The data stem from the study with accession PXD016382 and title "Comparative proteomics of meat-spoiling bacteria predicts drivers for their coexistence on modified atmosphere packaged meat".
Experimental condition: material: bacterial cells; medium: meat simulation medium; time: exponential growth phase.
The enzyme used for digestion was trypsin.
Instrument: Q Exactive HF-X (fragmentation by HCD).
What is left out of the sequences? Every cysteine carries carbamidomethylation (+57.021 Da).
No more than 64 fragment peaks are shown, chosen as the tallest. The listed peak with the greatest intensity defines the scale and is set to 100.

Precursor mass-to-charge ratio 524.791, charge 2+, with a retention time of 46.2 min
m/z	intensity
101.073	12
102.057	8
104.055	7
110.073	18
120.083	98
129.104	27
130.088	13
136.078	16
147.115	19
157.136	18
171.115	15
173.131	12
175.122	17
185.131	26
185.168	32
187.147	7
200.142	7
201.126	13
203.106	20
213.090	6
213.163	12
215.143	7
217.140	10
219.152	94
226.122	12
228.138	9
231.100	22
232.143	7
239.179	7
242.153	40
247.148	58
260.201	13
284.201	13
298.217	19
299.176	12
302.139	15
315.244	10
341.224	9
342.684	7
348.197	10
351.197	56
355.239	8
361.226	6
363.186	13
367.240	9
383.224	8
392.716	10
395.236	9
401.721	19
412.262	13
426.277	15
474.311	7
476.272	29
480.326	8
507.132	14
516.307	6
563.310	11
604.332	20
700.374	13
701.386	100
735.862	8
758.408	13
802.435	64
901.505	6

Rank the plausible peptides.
{"FVTPQIMGR": 0.99}

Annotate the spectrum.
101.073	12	imm Q
102.057	8	n/a
104.055	7	imm M
110.073	18	n/a
120.083	98	imm F
129.104	27	n/a
130.088	13	n/a
136.078	16	n/a
147.115	19	n/a
157.136	18	n/a
171.115	15	n/a
173.131	12	internal-VT-28
175.122	17	y1
185.131	26	n/a
185.168	32	n/a
187.147	7	n/a
200.142	7	n/a
201.126	13	internal-VT
203.106	20	n/a
213.090	6	n/a
213.163	12	n/a
215.143	7	n/a
217.140	10	n/a
219.152	94	a2
226.122	12	internal-PQ
228.138	9	n/a
231.100	22	n/a
232.143	7	y2
239.179	7	n/a
242.153	40	internal-QI
247.148	58	b2
260.201	13	n/a
284.201	13	n/a
298.217	19	n/a
299.176	12	n/a
302.139	15	n/a
315.244	10	n/a
341.224	9	n/a
342.684	7	y6-17^2
348.197	10	b3
351.197	56	y6^2
355.239	8	n/a
361.226	6	n/a
363.186	13	y3
367.240	9	n/a
383.224	8	n/a
392.716	10	y7-18^2
395.236	9	n/a
401.721	19	y7^2
412.262	13	n/a
426.277	15	n/a
474.311	7	n/a
476.272	29	y4
480.326	8	n/a
507.132	14	n/a
516.307	6	n/a
563.310	11	n/a
604.332	20	y5
700.374	13	n/a
701.386	100	y6
735.862	8	n/a
758.408	13	n/a
802.435	64	y7
901.505	6	y8

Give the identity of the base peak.
The ion y6 gives the peak at m/z 701.386; it corresponds to the last 6 residues (PQIMGR), charge 1+.

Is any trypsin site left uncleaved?
No missed sites.